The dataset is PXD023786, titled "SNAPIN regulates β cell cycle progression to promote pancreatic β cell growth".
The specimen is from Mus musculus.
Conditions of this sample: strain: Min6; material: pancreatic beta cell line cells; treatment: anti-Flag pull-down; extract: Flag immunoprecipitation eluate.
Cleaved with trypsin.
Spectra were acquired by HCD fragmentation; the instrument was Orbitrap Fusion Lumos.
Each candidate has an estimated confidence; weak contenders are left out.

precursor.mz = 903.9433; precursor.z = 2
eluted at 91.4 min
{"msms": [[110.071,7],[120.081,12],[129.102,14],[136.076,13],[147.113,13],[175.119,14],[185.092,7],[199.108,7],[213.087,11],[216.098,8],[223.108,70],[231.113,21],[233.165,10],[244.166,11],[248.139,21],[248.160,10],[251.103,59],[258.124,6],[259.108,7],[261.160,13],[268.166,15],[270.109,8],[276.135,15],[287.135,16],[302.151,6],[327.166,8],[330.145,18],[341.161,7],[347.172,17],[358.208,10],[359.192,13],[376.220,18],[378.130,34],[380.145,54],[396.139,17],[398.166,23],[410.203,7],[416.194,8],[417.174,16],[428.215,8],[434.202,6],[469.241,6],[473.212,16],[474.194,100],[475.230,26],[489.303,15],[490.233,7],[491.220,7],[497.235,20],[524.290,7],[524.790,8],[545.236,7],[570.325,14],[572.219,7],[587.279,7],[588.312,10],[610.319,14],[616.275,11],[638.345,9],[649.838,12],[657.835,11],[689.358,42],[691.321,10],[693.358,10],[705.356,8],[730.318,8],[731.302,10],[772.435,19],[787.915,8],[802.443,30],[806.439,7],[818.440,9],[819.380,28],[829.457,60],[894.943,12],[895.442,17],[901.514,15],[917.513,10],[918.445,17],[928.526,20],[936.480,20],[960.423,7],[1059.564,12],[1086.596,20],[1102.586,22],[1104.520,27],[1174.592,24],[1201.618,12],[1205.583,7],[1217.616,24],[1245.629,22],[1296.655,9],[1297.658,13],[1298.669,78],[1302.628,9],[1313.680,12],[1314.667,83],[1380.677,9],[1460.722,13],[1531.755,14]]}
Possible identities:
* QFASQAN(+0.98)MVGPWIQTK: 0.99
Modified residues: deamidation on N7; Chemical formula: C81H123N21O24S; Matched intensity: 28%; Backbone bonds with an ion: 13 of 15; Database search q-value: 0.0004; From protein: Alpha-actinin-4 (Actn4, P57780); Position in protein: 654-669; Observed mass: 1805.872 Da
Assigned peaks: 829.46 (y7); 1174.59 (y10); 1245.63 (y11); 248.14 (a2); 928.53 (y8); 772.44 (y6); 330.15 (b3-NH3); 376.22 (y3); 895.44 (p-H2O^2+ iso1); 347.17 (b3); 417.17 (b4-NH3); 287.14 (int ASQ); 276.14 (b2); 489.30 (y4); 129.10 (y1-H2O); 1531.76 (y14); 1460.72 (y13); 147.11 (y1); 359.19 (y3-NH3); 120.08 (immonium F); 1059.56 (y9); 894.94 (p-H2O^2+); 616.28 (b6-NH3); 248.16 (y2); 731.30 (b7-NH3); 358.21 (y3-H2O); 416.19 (b4-H2O); 730.32 (b7-H2O); 341.16 (int GPW); 960.42 (b9-H2O); 259.11 (b2-NH3); 545.24 (b5-NH3); 258.12 (b2-H2O); 434.20 (b4)